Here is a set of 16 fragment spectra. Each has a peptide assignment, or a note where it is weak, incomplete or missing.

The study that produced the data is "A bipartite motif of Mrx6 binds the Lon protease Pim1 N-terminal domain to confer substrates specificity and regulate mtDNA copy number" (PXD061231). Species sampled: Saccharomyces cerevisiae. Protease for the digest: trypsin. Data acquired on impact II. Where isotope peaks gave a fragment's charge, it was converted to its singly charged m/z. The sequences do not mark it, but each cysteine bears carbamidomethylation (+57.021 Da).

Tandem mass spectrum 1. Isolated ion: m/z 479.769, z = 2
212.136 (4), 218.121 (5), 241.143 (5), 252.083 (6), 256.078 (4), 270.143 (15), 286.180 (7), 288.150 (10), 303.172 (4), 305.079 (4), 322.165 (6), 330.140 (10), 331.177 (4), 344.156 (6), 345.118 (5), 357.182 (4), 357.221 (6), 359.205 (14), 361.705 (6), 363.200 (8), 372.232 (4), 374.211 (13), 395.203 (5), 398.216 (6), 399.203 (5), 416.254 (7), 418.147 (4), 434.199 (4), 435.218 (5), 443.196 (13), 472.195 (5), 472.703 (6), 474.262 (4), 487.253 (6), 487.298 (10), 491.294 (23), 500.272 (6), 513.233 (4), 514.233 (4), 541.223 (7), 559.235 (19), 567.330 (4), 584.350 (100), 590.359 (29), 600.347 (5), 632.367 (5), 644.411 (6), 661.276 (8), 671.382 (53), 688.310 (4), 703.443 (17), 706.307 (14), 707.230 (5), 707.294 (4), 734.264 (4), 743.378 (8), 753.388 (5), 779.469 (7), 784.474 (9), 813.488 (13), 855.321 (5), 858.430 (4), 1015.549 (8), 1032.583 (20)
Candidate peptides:
1) SSLSPLAQR [95%]
Modifications: none
Calculated monoisotopic mass: 957.5243 Da
Explained intensity: 35%
Cleavages seen: 6 of 8
Peaks accounted for: 270.14 = b_3-H2O | 288.15 = b_3 | 303.17 = y_2 | 357.18 = b_4-H2O | 374.21 = y_3 | 487.30 = y_4 | 567.33 = y_5-NH3 | 584.35 = y_5 | 671.38 = y_6 | 784.47 = y_7

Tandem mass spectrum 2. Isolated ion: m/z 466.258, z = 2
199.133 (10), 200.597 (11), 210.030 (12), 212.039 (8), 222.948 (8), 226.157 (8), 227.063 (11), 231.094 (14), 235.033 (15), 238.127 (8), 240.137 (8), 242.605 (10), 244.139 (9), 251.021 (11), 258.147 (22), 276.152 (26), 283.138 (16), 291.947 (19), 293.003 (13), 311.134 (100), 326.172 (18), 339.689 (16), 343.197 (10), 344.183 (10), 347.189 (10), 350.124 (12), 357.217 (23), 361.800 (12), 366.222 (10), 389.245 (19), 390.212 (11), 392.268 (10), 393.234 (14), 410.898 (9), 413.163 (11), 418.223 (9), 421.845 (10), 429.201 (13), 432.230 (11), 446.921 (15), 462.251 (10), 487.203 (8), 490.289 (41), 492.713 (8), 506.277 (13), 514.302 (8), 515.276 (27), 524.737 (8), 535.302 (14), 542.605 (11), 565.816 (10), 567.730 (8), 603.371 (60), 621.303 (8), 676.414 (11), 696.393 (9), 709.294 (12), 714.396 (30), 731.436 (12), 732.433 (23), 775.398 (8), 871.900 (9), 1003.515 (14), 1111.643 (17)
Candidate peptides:
1) EAQLTIEK [90%]
Modifications: none
Calculated monoisotopic mass: 930.5022 Da
Explained intensity: 39%
Cleavages seen: 5 of 7
Peaks accounted for: 258.15 = y_2-H2O | 276.15 = y_2 | 311.13 = b_3-H2O | 326.17 = int. TIE-H2O | 343.20 = int. QLT | 344.18 = int. TIE | 357.22 = y_6-H2O^2+ | 366.22 = y_6^2+ | 389.25 = y_3 | 490.29 = y_4 | 603.37 = y_5 | 714.40 = y_6-NH3 | 731.44 = y_6

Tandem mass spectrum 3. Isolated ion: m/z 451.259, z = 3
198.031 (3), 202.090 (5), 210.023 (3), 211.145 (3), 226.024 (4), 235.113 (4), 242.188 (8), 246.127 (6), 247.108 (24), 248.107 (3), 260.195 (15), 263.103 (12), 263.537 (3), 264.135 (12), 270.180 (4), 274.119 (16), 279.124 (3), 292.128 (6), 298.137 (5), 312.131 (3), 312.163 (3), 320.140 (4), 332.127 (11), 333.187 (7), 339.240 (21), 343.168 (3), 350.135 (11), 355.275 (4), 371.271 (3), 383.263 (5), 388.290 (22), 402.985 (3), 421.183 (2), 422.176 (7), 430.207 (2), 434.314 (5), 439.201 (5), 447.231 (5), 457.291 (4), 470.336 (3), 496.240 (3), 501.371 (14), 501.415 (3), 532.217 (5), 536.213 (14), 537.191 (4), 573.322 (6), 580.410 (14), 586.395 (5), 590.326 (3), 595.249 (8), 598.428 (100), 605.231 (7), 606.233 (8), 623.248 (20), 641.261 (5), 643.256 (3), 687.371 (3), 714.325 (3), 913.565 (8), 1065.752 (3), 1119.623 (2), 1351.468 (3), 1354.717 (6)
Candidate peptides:
1) QYFDSLPLKLK [99%]
Modifications: none
Calculated monoisotopic mass: 1350.7547 Da
Explained intensity: 60%
Cleavages seen: 7 of 10
Peaks accounted for: 211.15 = int. LP | 242.19 = y_2-H2O | 260.20 = y_2 | 263.10 = int. FD | 264.14 = a_2 | 274.12 = b_2-H2O | 292.13 = b_2 | 339.24 = int. PLK | 350.14 = int. FDS | 371.27 = y_3-NH3 | 388.29 = y_3 | 421.18 = b_3-H2O | 422.18 = b_3-NH3 | 439.20 = b_3 | 457.29 = y_8^2+ | 501.37 = y_4 | 536.21 = b_4-H2O | 537.19 = b_4-NH3 | 598.43 = y_5 | 623.25 = b_5-H2O | 641.26 = b_5 | 913.57 = y_8

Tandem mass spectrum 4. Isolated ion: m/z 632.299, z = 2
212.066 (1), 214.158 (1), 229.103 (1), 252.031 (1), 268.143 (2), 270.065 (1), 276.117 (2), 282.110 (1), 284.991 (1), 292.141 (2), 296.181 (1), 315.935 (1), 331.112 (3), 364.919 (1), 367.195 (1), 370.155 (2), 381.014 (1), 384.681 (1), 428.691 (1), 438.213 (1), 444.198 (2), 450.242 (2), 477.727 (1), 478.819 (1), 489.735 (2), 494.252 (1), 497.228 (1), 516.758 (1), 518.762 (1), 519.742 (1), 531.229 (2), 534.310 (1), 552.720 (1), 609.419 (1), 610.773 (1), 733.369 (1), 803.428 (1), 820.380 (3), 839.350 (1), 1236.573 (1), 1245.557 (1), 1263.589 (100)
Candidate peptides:
1) (ac)-MNRSPGEFQR [90%]
Modifications: acetylation on the N-terminus
Calculated monoisotopic mass: 1262.5826 Da
Explained intensity: 6%
Cleavages seen: 3 of 9
Peaks accounted for: 444.20 = b_3 | 450.24 = y_3 | 531.23 = b_4 | 820.38 = y_7

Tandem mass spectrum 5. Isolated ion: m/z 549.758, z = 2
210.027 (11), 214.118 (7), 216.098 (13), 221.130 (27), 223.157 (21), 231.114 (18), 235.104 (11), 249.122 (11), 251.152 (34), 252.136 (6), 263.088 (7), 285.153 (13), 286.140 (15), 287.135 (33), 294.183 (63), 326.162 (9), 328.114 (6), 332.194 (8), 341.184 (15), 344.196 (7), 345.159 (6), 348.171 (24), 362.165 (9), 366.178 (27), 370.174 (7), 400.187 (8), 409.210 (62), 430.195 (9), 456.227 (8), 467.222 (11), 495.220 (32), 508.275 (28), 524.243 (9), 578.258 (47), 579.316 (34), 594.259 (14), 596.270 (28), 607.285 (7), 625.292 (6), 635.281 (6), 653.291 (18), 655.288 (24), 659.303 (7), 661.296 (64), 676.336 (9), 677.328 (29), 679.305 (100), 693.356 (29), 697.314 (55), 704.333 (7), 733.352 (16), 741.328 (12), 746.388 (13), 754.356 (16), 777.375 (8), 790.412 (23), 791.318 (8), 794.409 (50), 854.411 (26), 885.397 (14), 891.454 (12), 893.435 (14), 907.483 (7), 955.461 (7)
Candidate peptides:
1) VNMVMDSFR [90%]
Modifications: none
Calculated monoisotopic mass: 1097.4998 Da
Explained intensity: 6%
Cleavages seen: 4 of 8
Peaks accounted for: 214.12 = b_2 | 345.16 = b_3 | 524.24 = y_4 | 655.29 = y_5 | 754.36 = y_6 | 885.40 = y_7

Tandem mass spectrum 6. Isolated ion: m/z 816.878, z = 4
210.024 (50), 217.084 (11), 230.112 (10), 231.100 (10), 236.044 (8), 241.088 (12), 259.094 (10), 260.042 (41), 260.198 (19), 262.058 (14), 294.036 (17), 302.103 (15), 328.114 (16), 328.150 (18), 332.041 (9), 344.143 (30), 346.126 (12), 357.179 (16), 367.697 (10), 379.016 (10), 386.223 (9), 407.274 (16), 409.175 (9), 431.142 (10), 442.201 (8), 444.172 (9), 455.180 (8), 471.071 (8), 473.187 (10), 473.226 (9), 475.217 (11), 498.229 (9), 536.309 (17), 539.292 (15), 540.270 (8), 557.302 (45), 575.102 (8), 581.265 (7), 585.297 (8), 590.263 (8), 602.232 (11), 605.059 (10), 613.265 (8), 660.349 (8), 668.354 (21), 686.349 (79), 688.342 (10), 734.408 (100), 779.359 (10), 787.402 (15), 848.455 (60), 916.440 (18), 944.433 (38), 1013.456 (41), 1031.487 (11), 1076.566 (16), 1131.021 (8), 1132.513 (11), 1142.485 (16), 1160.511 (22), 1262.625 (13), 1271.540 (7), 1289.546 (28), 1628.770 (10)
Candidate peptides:
1) RVEATEEESEELDDIQEGEDINPTEFLK [90%]
Modifications: none
Calculated monoisotopic mass: 3263.4841 Da
Explained intensity: 59%
Cleavages seen: 11 of 27
Peaks accounted for: 217.08 = int. ES | 231.10 = int. TE | 259.09 = int. EE | 260.20 = y_2 | 328.11 = int. EES-H2O | 328.15 = int. PTE | 346.13 = int. EES | 357.18 = int. DIQ | 431.14 = int. EGED | 444.17 = int. QEGE | 473.19 = int. ELDD | 475.22 = int. PTEF | 536.31 = y_4 | 539.29 = b_5-H2O | 557.30 = b_5 | 686.35 = b_6 | 734.41 = y_6 | 848.46 = y_7 | 916.44 = a_8 | 944.43 = b_8 | 1013.46 = b_9-H2O | 1076.57 = y_9 | 1132.51 = a_10 | 1142.49 = b_10-H2O | 1160.51 = b_10 | 1262.63 = y_11 | 1271.54 = b_11-H2O | 1289.55 = b_11

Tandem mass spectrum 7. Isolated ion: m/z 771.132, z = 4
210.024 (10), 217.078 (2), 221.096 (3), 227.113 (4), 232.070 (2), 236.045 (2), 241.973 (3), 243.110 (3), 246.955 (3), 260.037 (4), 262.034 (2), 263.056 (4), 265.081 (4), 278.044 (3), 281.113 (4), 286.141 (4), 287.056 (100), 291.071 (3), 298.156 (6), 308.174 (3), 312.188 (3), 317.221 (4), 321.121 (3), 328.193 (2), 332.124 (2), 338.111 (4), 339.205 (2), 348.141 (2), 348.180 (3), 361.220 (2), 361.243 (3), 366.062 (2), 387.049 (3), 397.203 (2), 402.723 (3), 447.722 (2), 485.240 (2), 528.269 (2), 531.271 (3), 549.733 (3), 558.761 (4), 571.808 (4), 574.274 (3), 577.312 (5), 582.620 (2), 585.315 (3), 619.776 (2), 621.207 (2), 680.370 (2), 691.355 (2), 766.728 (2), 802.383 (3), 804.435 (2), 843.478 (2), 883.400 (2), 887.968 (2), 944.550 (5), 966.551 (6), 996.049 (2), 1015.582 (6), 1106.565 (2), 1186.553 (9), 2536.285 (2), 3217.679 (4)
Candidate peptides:
1) ASHPAINLM(ox)AGGTAGLFEALCCHPLDTIK [60%]
Peaks accounted for: 361.24 = y_3 | 402.72 = b_8^2+ | 531.27 = b_11-H2O^2+ | 577.31 = b_6 | 691.36 = b_7 | 802.38 = y_13^2+ | 804.44 = b_8

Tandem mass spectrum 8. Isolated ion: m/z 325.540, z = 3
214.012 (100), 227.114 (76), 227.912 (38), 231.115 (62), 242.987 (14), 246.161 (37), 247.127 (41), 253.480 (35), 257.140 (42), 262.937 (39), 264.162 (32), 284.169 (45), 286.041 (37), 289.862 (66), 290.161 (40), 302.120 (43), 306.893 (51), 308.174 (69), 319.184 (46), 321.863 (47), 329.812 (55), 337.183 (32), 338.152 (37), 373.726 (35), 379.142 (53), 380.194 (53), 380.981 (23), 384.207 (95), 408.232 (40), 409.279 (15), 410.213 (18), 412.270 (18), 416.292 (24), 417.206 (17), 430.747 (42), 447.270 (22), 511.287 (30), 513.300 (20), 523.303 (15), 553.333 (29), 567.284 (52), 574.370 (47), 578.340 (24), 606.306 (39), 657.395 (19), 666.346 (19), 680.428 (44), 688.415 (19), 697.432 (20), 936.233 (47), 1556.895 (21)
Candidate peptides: no reliable match

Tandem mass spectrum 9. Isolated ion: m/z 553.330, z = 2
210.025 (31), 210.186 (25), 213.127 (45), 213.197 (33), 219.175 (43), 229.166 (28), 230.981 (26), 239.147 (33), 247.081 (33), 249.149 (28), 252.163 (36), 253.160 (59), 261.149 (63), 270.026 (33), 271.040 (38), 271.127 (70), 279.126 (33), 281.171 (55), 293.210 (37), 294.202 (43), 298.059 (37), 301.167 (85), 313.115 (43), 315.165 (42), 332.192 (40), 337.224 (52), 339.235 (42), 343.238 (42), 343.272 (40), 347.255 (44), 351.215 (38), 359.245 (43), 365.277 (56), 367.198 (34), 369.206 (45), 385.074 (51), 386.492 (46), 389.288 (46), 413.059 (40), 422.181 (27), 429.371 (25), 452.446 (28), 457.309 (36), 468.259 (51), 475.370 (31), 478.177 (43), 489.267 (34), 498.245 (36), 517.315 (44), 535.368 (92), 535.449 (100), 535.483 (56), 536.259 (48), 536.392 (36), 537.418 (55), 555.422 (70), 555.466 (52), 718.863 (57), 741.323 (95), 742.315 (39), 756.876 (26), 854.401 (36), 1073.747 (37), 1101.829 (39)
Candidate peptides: unidentified

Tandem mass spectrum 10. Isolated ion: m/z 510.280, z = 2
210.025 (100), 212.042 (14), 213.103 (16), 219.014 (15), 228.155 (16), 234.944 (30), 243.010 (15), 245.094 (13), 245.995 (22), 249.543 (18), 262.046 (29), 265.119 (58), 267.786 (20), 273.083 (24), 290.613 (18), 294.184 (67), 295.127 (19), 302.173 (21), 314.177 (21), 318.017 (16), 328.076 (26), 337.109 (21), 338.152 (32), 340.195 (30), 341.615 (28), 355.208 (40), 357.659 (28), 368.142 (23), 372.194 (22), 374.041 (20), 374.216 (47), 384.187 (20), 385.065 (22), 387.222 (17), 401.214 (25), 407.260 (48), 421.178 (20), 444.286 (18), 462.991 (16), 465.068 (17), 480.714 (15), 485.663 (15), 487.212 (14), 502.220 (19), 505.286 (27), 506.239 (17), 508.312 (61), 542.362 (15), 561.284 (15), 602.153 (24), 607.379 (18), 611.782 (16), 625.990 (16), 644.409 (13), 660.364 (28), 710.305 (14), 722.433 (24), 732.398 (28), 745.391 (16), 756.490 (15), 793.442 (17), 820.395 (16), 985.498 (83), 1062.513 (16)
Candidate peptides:
1) NPSNVTLFK [70%]
Peaks accounted for: 294.18 = y_2 | 407.26 = y_3 | 508.31 = y_4 | 607.38 = y_5

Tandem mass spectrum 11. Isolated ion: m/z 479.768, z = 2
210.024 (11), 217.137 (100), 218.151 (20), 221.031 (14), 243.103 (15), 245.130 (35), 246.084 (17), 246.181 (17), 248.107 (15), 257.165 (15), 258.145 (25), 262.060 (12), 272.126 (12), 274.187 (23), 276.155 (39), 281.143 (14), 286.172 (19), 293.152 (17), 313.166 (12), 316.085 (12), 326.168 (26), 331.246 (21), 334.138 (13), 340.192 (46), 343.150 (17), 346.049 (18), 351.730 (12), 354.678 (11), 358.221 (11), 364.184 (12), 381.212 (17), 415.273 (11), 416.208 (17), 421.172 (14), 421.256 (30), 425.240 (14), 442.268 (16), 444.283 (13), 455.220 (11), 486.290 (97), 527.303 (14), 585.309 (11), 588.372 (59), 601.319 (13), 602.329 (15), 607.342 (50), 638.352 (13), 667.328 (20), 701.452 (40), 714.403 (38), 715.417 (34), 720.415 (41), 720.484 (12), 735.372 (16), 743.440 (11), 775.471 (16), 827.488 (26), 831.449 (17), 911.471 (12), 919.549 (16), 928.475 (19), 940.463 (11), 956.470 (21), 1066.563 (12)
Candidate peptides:
1) MILDPLEK [85%]
Modifications: none
Calculated monoisotopic mass: 957.5205 Da
Explained intensity: 29%
Cleavages seen: 5 of 7
Peaks accounted for: 217.14 = a_2 | 245.13 = b_2 | 258.15 = y_2-H2O | 276.16 = y_2 | 326.17 = int. LDP | 358.22 = b_3 | 486.29 = y_4 | 601.32 = y_5 | 714.40 = y_6 | 827.49 = y_7

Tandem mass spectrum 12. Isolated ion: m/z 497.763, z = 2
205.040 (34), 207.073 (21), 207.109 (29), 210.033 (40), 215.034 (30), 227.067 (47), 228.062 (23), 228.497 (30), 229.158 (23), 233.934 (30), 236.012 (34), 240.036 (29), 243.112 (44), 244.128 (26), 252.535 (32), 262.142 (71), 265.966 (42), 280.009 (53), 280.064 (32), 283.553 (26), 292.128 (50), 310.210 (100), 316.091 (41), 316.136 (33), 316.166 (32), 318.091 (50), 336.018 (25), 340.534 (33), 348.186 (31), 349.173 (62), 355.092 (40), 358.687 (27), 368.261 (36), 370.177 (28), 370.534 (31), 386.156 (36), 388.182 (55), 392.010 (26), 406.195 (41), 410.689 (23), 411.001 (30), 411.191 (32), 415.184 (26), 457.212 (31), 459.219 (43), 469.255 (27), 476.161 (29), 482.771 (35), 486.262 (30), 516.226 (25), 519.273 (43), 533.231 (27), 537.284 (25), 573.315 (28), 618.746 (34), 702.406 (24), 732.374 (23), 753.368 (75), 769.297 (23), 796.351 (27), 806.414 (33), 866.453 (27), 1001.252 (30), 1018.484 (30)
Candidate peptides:
1) GALAYIGSDK [90%]
Modifications: none
Calculated monoisotopic mass: 993.5131 Da
Explained intensity: 19%
Cleavages seen: 7 of 9
Peaks accounted for: 244.13 = y_2-H2O | 262.14 = y_2 | 349.17 = y_3 | 388.18 = y_4-H2O | 406.20 = y_4 | 469.26 = y_9^2+ | 519.27 = y_5 | 753.37 = y_7 | 866.45 = y_8

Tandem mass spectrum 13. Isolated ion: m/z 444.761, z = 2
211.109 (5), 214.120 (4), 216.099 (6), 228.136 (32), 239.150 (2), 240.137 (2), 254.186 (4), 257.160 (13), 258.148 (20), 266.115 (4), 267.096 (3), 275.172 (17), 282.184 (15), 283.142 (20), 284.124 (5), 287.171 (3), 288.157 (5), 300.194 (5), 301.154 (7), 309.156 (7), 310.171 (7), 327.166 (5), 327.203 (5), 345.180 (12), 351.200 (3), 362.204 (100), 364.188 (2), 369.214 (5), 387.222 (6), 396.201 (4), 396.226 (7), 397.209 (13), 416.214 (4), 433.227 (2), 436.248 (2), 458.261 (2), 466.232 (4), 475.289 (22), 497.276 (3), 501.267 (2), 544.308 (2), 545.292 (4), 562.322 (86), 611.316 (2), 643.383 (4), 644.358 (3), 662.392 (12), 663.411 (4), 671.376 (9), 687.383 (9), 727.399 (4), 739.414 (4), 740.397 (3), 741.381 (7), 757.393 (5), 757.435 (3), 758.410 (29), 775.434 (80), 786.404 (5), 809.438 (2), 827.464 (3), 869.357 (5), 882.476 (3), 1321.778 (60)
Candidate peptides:
1) INVSISQK [95%]
Modifications: none
Calculated monoisotopic mass: 887.5076 Da
Explained intensity: 72%
Cleavages seen: 6 of 7
Peaks accounted for: 211.11 = b_2-NH3 | 214.12 = int. NV | 216.10 = int. SQ | 228.14 = b_2 | 257.16 = y_2-H2O | 258.15 = y_2-NH3 | 275.17 = y_2 | 282.18 = int. VSI-H2O | 283.14 = int. NVS-H2O | 288.16 = int. SIS | 300.19 = int. VSI | 301.15 = int. NVS | 327.20 = b_3 | 345.18 = y_3-NH3 | 362.20 = y_3 | 387.22 = int. VSIS | 396.23 = b_4-H2O | 397.21 = b_4-NH3 | 416.21 = int. SISQ | 436.25 = precursor-NH3^2+ | 458.26 = y_4-NH3 | 475.29 = y_4 | 544.31 = y_5-H2O | 545.29 = y_5-NH3 | 562.32 = y_5 | 643.38 = y_6-H2O | 644.36 = y_6-NH3 | 758.41 = y_7-NH3 | 775.43 = y_7

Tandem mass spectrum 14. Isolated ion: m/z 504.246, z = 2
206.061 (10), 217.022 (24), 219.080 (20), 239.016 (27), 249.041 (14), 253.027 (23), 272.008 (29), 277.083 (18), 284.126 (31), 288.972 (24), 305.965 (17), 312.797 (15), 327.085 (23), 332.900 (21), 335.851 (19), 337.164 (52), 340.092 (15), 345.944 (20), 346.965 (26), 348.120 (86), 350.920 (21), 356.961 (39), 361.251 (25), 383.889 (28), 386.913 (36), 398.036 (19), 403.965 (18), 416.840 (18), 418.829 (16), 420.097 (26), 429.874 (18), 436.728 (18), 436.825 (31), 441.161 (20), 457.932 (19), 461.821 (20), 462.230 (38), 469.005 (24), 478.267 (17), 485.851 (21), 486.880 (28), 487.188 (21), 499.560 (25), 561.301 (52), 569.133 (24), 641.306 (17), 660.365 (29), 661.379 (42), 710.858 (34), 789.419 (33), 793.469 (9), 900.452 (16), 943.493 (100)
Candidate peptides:
1) AM(ox)EVVASER [50%]
Peaks accounted for: 219.08 = b_2 | 284.13 = b_3-CH4SO | 348.12 = b_3 | 462.23 = y_4 | 561.30 = y_5 | 660.37 = y_6 | 789.42 = y_7

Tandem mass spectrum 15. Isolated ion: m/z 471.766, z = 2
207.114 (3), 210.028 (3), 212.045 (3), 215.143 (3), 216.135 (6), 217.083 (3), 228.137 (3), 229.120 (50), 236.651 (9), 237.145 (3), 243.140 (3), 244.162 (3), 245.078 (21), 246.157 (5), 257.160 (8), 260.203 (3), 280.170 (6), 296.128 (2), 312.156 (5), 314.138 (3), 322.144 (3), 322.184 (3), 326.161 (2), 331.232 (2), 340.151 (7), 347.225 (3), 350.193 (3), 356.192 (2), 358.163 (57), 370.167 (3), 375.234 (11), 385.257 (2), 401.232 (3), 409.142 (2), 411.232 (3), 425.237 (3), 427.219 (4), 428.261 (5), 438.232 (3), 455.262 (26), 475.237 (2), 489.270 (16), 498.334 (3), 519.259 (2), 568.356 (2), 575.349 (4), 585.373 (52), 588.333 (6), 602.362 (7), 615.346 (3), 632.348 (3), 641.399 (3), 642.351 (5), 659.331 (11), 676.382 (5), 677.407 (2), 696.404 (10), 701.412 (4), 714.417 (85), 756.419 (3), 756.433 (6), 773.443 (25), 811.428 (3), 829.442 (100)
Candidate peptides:
1) LDELPTVR [90%]
Modifications: none
Calculated monoisotopic mass: 941.5182 Da
Explained intensity: 68%
Cleavages seen: 5 of 7
Peaks accounted for: 217.08 = int. DE-CO | 228.14 = y_4-NH3^2+ | 229.12 = b_2 | 236.65 = y_4^2+ | 245.08 = int. DE | 257.16 = y_2-NH3 | 340.15 = b_3-H2O | 358.16 = b_3 | 375.23 = y_3 | 455.26 = y_4-NH3 | 585.37 = y_5 | 696.40 = y_6-H2O | 714.42 = y_6 | 811.43 = y_7-H2O | 829.44 = y_7

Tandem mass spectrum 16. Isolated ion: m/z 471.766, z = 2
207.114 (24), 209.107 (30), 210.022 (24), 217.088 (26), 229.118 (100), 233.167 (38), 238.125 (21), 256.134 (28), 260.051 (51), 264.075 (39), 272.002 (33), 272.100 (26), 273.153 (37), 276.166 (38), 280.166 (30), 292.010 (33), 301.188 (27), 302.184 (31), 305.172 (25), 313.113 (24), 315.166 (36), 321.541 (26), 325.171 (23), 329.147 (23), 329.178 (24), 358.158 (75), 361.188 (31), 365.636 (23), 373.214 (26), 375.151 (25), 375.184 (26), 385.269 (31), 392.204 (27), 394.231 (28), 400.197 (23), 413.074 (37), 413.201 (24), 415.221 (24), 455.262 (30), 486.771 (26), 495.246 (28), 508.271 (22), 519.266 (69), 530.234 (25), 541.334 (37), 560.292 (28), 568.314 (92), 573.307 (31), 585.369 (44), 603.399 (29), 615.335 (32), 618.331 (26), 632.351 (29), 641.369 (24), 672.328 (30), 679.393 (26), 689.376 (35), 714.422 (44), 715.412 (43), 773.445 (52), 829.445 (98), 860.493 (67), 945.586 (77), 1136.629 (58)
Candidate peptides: none found